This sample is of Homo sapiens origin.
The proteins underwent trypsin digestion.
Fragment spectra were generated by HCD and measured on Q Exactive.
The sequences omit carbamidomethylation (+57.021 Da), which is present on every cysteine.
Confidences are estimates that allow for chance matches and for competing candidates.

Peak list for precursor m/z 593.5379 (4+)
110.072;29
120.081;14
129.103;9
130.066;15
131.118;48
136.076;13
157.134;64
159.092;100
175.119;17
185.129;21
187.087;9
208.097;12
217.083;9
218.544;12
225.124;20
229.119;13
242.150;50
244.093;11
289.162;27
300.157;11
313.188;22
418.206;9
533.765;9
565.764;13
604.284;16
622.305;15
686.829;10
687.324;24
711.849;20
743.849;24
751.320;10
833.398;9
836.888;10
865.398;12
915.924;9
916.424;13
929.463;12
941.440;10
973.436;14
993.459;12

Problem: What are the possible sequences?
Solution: LQALDTGWNELHK[+114.0429]M[+15.9949]WENR
Chance of being right: 99%

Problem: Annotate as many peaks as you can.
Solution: 159.09 (immonium W), 157.13 (internal-AL-CO), 242.15 (b2), 110.07 (immonium H), 289.16 (y2), 743.85 (y10^2), 687.32 (y5-CH4SO), 313.19 (b3), 185.13 (internal-AL), 225.12 (b2-NH3), 711.85 (y10-CH4SO^2), 175.12 (y1), 604.28 (y4), 622.31 (y8^2), 973.44 (y14^2), 916.42 (y13^2 isotope), 229.12 (internal-LD), 565.76 (y7^2), 865.40 (y12^2), 929.46 (y6-CH4SO), 993.46 (y6), 300.16 (internal-ALD), 244.09 (internal-NE), 836.89 (y11^2), 686.83 (y9^2), 941.44 (y14-CH4SO^2), 751.32 (y5), 418.21 (y3), 217.08 (internal-DT), 833.40 (y12-CH4SO^2), 533.77 (y7-CH4SO^2), 915.92 (y13^2)

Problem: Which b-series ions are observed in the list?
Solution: b2 and b3.

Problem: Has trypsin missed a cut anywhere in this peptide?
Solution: Zero missed sites.

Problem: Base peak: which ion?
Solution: Ion immonium W is the peak at m/z 159.092: the immonium ion of tryptophan.

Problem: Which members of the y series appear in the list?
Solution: y1, y2, y3, y4, y5, y6, y7, y8, y9, y10, y11, y12, y13 and y14.